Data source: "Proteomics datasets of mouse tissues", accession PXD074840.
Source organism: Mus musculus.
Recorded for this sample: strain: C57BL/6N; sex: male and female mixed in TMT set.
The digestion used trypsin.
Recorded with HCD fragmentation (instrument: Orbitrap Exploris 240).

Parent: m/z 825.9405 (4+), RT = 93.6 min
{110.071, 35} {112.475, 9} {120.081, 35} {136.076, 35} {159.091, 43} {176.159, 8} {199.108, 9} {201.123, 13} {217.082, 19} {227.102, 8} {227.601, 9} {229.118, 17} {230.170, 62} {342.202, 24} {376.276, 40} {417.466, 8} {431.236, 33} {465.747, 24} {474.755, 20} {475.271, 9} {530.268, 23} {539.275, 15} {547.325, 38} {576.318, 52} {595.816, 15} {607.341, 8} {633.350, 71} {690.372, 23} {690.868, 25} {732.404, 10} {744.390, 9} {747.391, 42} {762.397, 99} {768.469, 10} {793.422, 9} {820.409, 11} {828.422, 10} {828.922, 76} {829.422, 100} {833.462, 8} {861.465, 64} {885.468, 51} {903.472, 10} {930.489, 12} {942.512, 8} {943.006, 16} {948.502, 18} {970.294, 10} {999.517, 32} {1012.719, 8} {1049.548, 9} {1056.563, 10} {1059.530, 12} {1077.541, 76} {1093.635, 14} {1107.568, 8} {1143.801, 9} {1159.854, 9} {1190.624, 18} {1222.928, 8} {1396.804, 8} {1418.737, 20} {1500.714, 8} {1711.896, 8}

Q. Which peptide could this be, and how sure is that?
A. [TMT6plex]-SGTTWVSEILDLIYNNGDAEK[TMT6plex]C[Carbamidomethyl]K[TMT6plex]
Est. probability: 0.99
Other candidates: none

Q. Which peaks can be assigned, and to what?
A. 136.076: Y immonium; 159.091: W immonium; 201.123: int(LD-CO); 217.082: int(SE); 229.118: int(LD); 230.170: whole tag; 342.202: int(ILD); 376.276: y1; 475.271: b3; 547.325: y5 2+; 576.318: b4; 633.350: y7 2+; 690.372: y8 2+; 690.868: y8 2+ isotope; 744.390: b5-H2O; 747.391: y9 2+; 762.397: b5; 820.409: y10-NH3 2+; 828.922: y10 2+; 829.422: y10 2+ isotope; 861.465: b6; 885.468: y11 2+; 930.489: b7-H2O; 948.502: b7; 999.517: y13 2+; 1049.548: a8; 1059.530: b8-H2O; 1077.541: b8; 1093.635: y5; 1190.624: b9; 1418.737: b11

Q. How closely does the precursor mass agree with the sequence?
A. The calculated m/z is 825.9402, so the error is +0.4 ppm.

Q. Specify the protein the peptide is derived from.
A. Sulfotransferase 1 family member D1 (Sult1d1, Q3UZZ6), residues 49 to 71.